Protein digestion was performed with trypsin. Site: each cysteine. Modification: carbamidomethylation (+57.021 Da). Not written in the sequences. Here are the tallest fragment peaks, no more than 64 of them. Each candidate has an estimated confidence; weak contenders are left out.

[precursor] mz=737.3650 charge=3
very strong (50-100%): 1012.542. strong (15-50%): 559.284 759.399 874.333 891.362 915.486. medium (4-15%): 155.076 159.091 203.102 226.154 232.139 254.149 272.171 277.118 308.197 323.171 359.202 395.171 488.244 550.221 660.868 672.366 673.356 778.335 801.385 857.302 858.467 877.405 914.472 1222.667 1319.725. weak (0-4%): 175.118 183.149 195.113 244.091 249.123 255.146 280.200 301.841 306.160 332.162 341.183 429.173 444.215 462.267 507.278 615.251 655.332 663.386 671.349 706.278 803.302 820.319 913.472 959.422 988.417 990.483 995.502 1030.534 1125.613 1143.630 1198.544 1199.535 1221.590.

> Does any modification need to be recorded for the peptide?
No modification to report.

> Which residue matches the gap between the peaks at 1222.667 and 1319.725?
The gap amounts to 97.058; the matching residue is proline (P) at residue mass 97.053.

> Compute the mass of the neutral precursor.
That works out to 2209.073 Da: (m/z − 1.00728) × 3.

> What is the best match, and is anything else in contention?
FEWNENAPPLPGVSLAESPR
Estimated confidence: 99%

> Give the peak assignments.
| m/z | ion |
|---|---|
| 159.091 | immonium W |
| 175.118 | y1 |
| 195.113 | internal-PP |
| 244.091 | internal-NE |
| 249.123 | a2 |
| 254.149 | internal-PGV |
| 255.146 | y2-NH3 |
| 272.171 | y2 |
| 277.118 | b2 |
| 308.197 | internal-PPL |
| 341.183 | internal-PGVS |
| 359.202 | y3 |
| 429.173 | internal-NENA |
| 462.267 | internal-PPLPG |
| 488.244 | y4 |
| 559.284 | y5 |
| 655.332 | y6-NH3 |
| 672.366 | y6 |
| 706.278 | b5 |
| 759.399 | y7 |
| 803.302 | b6-NH3 |
| 820.319 | b6 |
| 858.467 | y8 |
| 874.333 | b7-NH3 |
| 891.362 | b7 |
| 915.486 | y9 |
| 988.417 | b8 |
| 995.502 | y10-NH3 |
| 1012.542 | y10 |
| 1125.613 | y11 |
| 1198.544 | b10 |
| 1222.667 | y12 |
| 1319.725 | y13 |